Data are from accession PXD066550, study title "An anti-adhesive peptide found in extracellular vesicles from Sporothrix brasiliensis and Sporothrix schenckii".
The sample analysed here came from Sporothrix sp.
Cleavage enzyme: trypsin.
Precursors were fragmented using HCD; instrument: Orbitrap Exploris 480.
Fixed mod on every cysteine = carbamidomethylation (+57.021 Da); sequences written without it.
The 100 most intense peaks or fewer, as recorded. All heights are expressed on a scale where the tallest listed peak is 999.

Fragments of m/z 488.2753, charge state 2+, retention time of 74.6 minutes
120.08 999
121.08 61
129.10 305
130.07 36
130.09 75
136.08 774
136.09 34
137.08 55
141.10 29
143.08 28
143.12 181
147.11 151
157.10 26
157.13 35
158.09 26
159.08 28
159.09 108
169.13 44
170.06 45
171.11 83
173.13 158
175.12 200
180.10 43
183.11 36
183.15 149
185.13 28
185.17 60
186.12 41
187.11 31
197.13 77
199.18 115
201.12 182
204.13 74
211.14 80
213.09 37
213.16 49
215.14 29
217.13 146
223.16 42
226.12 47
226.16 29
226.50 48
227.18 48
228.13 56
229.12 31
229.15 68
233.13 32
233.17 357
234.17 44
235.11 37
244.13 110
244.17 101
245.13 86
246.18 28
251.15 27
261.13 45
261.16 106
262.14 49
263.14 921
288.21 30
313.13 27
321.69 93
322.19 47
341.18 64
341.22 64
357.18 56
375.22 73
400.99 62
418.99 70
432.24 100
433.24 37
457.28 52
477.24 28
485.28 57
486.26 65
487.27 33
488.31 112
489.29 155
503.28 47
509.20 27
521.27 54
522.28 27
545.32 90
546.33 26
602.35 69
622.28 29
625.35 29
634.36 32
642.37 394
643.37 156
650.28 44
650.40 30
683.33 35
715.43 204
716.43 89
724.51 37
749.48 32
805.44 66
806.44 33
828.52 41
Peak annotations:
* 136.08 = Y immonium
* 642.37 = y5
* 175.12 = y1
* 143.12 = a2
* 643.37 = y5 13C
* 159.09 = W immonium
* 432.24 = y3
* 321.69 = y5++
* 545.32 = y4
* 171.11 = b2
* 805.44 = y6
* 137.08 = Y immonium 13C
* 322.19 = y5++ 13C
* 433.24 = y3 13C
* 806.44 = y6 13C
* 158.09 = y1-NH3
* 546.33 = y4 13C
Possible peptides:
#1 GIYPLWAR	45%
#2 GLYPLWAR	45%
I/L variants: identical fragment masses.
Observed mass: 974.536 Da